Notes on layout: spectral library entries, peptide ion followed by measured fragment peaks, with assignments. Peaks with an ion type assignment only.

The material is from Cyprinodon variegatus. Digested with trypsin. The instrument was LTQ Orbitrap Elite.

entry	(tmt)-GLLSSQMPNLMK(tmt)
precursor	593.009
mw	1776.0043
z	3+
m/z (Th), relative abundance, label
101.071, 1390, imm. Q
104.053, 2988, imm. M
184.109, 1525, int. PN-CO
212.103, 5625, int. PN
230.170, 7285, whole tag
287.192, 1453, b1
325.188, 1669, int. PNL
372.281, 1716, a2
376.276, 9829, y1
400.276, 8105, b2
485.365, 1057, a3
507.317, 7969, y2
513.360, 9956, b3
572.398, 1270, a4
582.382, 2288, b4-H2O
600.392, 7759, b4
620.400, 3967, y3
659.430, 2410, a5
669.413, 4568, b5-H2O
687.425, 7109, b5
717.416, 1016, y4-NH3
734.444, 5518, y4
787.486, 7559, a6
797.470, 1394, b6-H2O
814.471, 641, y5-NH3
815.481, 10000, b6
831.496, 6431, y5
918.525, 555, a7
946.519, 1283, b7
Est. probability: 0.99

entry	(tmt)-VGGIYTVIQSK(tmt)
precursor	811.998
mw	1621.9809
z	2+
m/z (Th), relative abundance, label
136.076, 574, imm. Y
230.170, 10000, whole tag
301.244, 2139, a1
329.239, 2050, b1
376.276, 1163, y1
386.259, 716, b2
415.286, 347, a3
443.281, 2294, b3
463.308, 1536, y2
528.370, 1678, a4
556.366, 1877, b4
574.338, 357, y3-NH3
591.366, 1607, y3
691.436, 705, a5
704.451, 1889, y4
719.430, 1836, b5
792.477, 443, a6
802.461, 472, b6-H2O
803.515, 437, y5
820.475, 3099, b6
891.543, 607, a7
901.527, 595, b7-H2O
904.558, 517, y6
919.544, 1932, b7
1032.628, 988, b8
1294.749, 423, y10
1622.985, 1645, precursor
Est. probability: 0.99

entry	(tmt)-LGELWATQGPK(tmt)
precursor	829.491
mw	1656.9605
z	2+
m/z (Th), relative abundance, label
230.170, 10000, whole tag
315.260, 2204, a1
343.254, 1787, b1
400.277, 1297, b2
473.326, 4651, y2
501.322, 2582, a3
529.319, 6248, b3
530.353, 4168, y3
614.408, 1224, a4
642.400, 4391, b4
658.411, 2049, y4
759.457, 3143, y5
899.527, 2286, b6
1000.569, 1425, b7
Est. probability: 0.99